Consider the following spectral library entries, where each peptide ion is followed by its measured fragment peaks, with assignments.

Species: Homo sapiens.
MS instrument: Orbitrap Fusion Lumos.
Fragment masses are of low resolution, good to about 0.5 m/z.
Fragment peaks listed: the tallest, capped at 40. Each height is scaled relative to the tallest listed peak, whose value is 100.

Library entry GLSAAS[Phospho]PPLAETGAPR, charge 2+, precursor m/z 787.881
129.09	32	?
143.16	27	a2
148.06	44	?
171.02	23	b2
186.14	25	?
195.08	26	?
201.14	26	?
240.07	37	b3-H2O
258.17	25	b3
261.14	56	?
272.26	33	y2
501.33	23	y5
504.86	42	y10++
539.48	36	?
543.35	29	?
552.33	53	?
560.28	25	?
566.51	33	b7-H3PO4
575.07	32	y12-H3PO4++
601.68	28	?
701.50	25	y7
733.89	31	?
739.06	86	prec-H3PO4++
782.41	36	?
783.13	30	?
831.29	27	?
859.44	23	?
911.56	61	y9
912.48	24	y9 13C
960.02	26	?
966.61	43	?
1008.68	67	y10
1009.64	31	y10 13C
1103.56	56	?
1104.51	38	?
1148.78	28	y12-H3PO4
1201.49	100	?
1202.42	45	?
1216.60	32	?
1314.66	30	?
Probability correct: 0.98